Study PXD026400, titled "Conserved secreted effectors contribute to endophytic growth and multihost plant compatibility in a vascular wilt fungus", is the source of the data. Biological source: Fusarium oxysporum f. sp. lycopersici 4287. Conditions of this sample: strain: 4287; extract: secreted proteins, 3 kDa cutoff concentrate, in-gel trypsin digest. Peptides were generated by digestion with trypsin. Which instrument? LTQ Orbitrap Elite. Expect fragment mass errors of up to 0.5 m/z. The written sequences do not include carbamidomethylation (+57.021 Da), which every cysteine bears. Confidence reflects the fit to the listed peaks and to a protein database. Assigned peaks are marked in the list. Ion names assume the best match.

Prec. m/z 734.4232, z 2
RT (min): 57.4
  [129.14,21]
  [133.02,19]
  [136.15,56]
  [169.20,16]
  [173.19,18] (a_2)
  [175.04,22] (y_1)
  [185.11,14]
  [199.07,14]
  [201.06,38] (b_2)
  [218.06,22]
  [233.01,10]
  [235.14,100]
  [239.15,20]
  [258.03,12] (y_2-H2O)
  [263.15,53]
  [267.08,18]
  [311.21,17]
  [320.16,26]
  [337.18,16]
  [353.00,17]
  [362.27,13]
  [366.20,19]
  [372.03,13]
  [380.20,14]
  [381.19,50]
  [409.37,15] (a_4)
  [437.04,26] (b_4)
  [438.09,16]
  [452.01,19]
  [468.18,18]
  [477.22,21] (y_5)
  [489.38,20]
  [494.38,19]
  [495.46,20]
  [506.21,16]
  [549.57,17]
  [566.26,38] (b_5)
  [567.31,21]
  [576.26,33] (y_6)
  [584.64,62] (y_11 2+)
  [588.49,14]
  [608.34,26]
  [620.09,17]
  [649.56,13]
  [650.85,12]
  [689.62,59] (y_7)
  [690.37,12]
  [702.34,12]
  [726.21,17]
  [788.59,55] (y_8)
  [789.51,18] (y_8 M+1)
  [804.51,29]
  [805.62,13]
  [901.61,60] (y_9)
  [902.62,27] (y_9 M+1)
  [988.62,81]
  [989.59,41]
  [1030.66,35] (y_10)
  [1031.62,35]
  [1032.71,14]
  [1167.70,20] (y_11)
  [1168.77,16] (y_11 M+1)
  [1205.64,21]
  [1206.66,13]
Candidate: SLVHEIVLVGGSTR at M+1 [0.99]
Formula: C64H111N19O20; Monoisotopic mass: 1465.8253 Da; Taxon: Fusarium oxysporum; Neutral mass: 1466.832 Da (M+1 peak); Residues whose order the peaks leave open: S1-L2, G10-T13